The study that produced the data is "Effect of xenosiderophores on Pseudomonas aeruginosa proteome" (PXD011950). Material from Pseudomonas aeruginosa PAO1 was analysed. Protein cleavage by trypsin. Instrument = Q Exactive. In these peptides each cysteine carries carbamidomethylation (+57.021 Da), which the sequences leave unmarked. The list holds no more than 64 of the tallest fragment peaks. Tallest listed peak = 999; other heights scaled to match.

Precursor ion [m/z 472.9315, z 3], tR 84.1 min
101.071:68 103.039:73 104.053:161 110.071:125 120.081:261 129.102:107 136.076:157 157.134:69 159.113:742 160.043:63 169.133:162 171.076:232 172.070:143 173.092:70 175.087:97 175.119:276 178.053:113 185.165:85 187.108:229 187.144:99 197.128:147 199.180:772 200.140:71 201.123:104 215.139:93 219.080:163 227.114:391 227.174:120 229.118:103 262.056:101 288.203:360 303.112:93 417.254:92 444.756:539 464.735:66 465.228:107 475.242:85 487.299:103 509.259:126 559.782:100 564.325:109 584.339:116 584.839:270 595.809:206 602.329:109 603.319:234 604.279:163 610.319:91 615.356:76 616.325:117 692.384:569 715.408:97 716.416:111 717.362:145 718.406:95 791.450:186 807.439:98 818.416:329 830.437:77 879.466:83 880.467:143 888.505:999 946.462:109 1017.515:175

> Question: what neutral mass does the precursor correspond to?
Mass (neutral) 1415.773 Da, computed as (m/z − 1.00728) × 3.

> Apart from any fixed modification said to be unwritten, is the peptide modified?
Nope.

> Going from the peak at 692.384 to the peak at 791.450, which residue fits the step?
The gap amounts to 99.066; the matching residue is valine (V) at residue mass 99.068.

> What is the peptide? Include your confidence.
IIGGGMPVGAFGGKR
Conf.: 99%
Next best: none found

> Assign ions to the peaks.
ion	m/z
Imm-M	104.053
Imm-F	120.081
internal-GGG	172.070
y1	175.119
a2	199.180
b2	227.174
internal-GGGM	303.112
y4	417.254
y9++	444.756
y5	564.325
y13++	595.809
y7	692.384
y8	791.450
y9	888.505
Another precursor seems to contribute: SVLTAQTIEHYR (3+), giving b2 187.108, y3 475.242, y4 604.279, y5 717.362, y6 818.416, y8 1017.515